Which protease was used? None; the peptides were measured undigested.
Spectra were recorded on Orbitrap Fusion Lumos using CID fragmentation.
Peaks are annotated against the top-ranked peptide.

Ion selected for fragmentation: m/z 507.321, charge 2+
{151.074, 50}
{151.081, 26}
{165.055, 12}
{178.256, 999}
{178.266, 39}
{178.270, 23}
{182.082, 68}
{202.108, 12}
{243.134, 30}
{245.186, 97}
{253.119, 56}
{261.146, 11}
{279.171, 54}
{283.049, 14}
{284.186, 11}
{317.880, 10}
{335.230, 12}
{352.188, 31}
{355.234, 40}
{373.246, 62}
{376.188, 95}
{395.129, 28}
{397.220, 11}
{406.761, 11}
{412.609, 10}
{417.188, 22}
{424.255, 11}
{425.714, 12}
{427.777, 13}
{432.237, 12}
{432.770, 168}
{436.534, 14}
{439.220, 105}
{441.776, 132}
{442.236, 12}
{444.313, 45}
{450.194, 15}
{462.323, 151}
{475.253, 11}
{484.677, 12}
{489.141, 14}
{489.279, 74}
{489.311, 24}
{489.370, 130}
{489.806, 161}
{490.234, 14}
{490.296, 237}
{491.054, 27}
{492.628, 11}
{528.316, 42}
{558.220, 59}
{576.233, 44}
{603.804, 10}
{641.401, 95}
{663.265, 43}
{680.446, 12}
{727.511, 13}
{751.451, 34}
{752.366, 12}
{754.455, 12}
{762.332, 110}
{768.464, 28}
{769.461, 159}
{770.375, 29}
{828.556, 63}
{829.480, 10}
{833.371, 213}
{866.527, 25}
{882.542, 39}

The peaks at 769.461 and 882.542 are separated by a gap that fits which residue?
Between the peaks lies a gap of 113.081, matching leucine or isoleucine (L/I), for which the residue mass is 113.084.

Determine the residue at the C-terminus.
Leucine or isoleucine (L/I).

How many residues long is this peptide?
It has 9 residues.

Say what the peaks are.
245.186 (y2 +LL); 373.246 (y3 +Q); 727.511 (y6 +KLL); 828.556 (y7 +T); 528.316 (b5); 641.401 (b6 +L); 769.461 (b7 +Q); 882.542 (b8 +L); 441.776 (b8++); 355.234 (y3-H2O); 397.220 (b4-H2O); 751.451 (b7-H2O); 432.770 (b8-H2O++)

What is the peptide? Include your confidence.
GQTKLLQLL - 99%
Probable second peptide in the scan: DEPSFSVAY, charge 2, m/z 507.72; its peaks: 182.082 (y1); 253.119 (y2); 352.188 (y3); 439.220 (y4); 576.233 (b5); 663.265 (b6); 762.332 (b7); 770.375 (y7); 833.371 (b8)